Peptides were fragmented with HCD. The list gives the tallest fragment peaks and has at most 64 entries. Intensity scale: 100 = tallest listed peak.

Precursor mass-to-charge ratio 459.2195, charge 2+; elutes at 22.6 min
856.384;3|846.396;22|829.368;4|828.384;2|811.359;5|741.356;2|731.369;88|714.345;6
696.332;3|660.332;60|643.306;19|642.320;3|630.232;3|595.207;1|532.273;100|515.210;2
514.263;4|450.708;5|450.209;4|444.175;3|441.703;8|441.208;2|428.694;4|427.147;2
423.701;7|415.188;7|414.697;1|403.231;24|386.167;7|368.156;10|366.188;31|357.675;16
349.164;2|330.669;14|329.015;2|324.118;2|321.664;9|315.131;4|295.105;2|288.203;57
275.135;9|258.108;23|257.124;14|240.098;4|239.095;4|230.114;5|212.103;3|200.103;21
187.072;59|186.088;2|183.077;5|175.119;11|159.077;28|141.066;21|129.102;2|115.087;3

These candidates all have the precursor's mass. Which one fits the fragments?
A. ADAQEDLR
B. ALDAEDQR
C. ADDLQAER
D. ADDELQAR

A.

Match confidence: near certain
Fragment matches:
- a2, 159.077
- y1, 175.119
- b2, 187.072
- internal AQ, 200.103
- a3, 230.114
- b3-H2O, 240.098
- b3, 258.108
- y2, 288.203
- internal DAQ, 315.131
- y5-H2O^2, 321.664
- y5^2, 330.669
- y6-NH3^2, 357.675
- y6^2, 366.188
- b4-H2O, 368.156
- b4, 386.167
- y3, 403.231
- y7-H2O^2, 414.697
- y7-NH3^2, 415.188
- y7^2, 423.701
- internal DAQE, 444.175
- prec-NH3^2, 450.708
- y4-H2O, 514.263
- b5, 515.210
- y4, 532.273
- b6, 630.232
- y5-H2O, 642.320
- y5-NH3, 643.306
- y5, 660.332
- y6-NH3, 714.345
- y6, 731.369
- y7-H2O, 828.384
- y7-NH3, 829.368
- y7, 846.396